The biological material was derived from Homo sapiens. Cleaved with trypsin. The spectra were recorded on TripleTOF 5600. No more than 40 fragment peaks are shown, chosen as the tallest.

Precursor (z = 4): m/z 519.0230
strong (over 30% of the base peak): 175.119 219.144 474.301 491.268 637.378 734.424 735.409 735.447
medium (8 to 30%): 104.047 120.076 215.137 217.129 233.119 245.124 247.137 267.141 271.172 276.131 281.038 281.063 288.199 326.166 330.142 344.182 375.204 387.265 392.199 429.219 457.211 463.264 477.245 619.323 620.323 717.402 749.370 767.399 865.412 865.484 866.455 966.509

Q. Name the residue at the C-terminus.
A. It is arginine (R).

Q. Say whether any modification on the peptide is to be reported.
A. No modifications to list.

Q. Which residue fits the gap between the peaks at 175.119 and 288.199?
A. Observed 113.080, residue mass 113.084, matched to leucine or isoleucine (L/I).

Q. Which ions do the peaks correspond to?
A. 175.12 y1; 288.20 y2; 387.27 y3; 474.30 y4; 637.38 y5; 734.42 y6; 966.51 y8; 375.20 b3; 619.32 b5; 271.17 y2-NH3; 717.40 y6-NH3; 749.37 b6-NH3; 215.14 internal-LT; 344.18 internal-ELT; 392.20 internal-PFF; 491.27 internal-PFFV

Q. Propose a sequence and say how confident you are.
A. VFQPFFVELTMPYSVIR (99%)

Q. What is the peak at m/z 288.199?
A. m/z: 288.199 | Ion: y2 | Description: the last 2 residues (IR), charge 1+

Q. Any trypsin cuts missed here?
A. There are none.

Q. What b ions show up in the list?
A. b3 and b5.